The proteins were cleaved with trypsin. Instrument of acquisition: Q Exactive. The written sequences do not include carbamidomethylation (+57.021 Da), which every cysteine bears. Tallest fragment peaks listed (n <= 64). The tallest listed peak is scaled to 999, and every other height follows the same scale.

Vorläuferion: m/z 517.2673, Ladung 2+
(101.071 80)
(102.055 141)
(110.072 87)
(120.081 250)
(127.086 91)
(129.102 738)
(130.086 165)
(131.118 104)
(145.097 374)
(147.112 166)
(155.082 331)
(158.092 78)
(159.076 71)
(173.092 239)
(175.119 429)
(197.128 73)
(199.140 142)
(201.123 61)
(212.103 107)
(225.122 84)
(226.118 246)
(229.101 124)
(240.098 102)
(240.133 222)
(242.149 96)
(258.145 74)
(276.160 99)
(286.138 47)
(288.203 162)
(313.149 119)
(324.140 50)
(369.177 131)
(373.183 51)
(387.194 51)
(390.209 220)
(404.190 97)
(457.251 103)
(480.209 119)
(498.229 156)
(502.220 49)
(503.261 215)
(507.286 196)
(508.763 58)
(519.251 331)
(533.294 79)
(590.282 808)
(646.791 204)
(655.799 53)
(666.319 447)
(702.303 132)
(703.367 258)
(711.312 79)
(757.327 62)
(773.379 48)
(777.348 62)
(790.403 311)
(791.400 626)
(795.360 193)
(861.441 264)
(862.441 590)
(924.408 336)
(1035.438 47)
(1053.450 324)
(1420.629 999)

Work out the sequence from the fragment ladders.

The precursor at m/z 517.2673, charge 2+, has a neutral mass of 1032.520 Da.

y ions read from the C-terminal end; the starting point is water plus a proton (19.018):
y1 175.119: +156.101 = R
y3 404.190: +229.071 = a gap that may be D + N (this step gives no order)
y4 503.261: +99.071 = V
y5 590.282: +87.021 = S
y6 703.367: +113.085 = L/I
y7 790.403: +87.036 = S
y8 861.441: +71.038 = A
Difference between MH+ and the last y ion: 172.09 = a gap that may be A + T (this step gives no order)

Together the steps give {172.09}ASLSV{229.071}R, with each open stretch written as its mass. Leu and Ile weigh the same, so both are written L.

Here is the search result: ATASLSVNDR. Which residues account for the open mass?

172.09 = AT (calculated 172.085)
229.071 = ND (calculated 229.070)
Peptide mass: 1032.520 Da (calculated).

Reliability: 99%
Peak identities:
- a2, 145.097
- b2-H2O, 155.082
- y1-NH3, 158.092
- b2, 173.092
- y1, 175.119
- b3-H2O, 226.118
- b4-H2O, 313.149
- y7-NH3^2, 387.194
- y3, 404.190
- y4, 503.261
- prec-NH3^2, 508.763
- y5, 590.282
- y6, 703.367
- y7-NH3, 773.379
- y7, 790.403
- y8, 861.441